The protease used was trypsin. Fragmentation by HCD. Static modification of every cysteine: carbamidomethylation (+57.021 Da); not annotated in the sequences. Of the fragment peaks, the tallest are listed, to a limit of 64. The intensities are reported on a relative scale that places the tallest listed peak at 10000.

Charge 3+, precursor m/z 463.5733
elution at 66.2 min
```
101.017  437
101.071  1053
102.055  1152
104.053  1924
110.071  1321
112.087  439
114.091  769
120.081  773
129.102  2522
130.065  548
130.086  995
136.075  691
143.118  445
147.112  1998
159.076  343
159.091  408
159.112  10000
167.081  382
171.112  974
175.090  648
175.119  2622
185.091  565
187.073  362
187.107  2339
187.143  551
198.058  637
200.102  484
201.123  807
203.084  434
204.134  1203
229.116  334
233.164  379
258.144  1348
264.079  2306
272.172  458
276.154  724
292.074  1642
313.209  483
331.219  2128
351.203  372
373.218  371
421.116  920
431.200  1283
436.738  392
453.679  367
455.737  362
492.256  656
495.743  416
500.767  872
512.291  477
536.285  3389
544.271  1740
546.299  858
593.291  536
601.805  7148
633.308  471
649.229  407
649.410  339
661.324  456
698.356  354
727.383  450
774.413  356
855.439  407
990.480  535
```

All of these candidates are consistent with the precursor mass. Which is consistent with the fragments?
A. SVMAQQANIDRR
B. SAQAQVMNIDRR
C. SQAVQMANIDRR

Answer: A, SVMAQQANIDRR. Ion matches (b and y): 7 for A, 3 for B and 2 for C.

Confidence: 99%
Peak identities:
m/z 175.119: y1
m/z 331.219: y2
m/z 436.738: y7++
m/z 500.767: y8++
m/z 536.285: y9++
m/z 601.805: y10++
m/z 187.107: b2
m/z 313.209: y2-H2O
m/z 727.383: y6-NH3
m/z 855.439: y7-NH3
m/z 492.256: y8-NH3++
m/z 593.291: y10-NH3++
m/z 159.112: a2
m/z 175.090: int(MA-CO)
m/z 200.102: int(AQ)
m/z 201.123: int(ID-CO)
m/z 203.084: int(MA)
m/z 229.116: int(ID)
m/z 101.071: immonium Q
m/z 104.053: immonium M
m/z 112.087: immonium R-NH3